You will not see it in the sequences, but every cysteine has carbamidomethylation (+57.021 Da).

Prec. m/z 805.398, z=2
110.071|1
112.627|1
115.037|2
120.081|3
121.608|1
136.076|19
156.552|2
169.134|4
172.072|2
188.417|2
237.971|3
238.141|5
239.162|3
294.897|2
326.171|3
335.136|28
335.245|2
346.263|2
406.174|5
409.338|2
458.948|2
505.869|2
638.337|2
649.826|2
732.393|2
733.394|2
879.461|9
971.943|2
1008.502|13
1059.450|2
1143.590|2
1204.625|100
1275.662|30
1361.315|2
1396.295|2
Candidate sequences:
1. NGYAPVEFFLEGTR(+10), 90%
Monoisotopic mass: 1608.7812 Da | Explained intensity: 82% | Organism: Homo sapiens | Precursor neutral mass: 1608.781 Da
Peaks accounted for:
| m/z | ion |
|---|---|
| 732.393 | y6 |
| 879.461 | y7 |
| 1008.502 | y8 |
| 1204.625 | y10 |
| 1275.662 | y11 |
| 638.337 | y11++ |
| 172.072 | b2 |
| 335.136 | b3 |
| 406.174 | b4 |
| 326.171 | y3-NH3 |
| 733.394 | internal-PVEFFL |
| 120.081 | imm. F |
| 136.076 | imm. Y |

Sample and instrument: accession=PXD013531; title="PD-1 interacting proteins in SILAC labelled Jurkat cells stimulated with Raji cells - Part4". Sample origin: Homo sapiens. Experimental condition: strain: Jurkat T cells with heavy-labelled Raji B cells; material: PD-1-OST affinity-purified complexes from cell lysate; extract: Strep-Tactin affinity purification. The sample was digested using trypsin. Measured on Orbitrap Fusion Lumos. Fragment peaks have been charge-reduced to 1+ wherever their charge could be determined.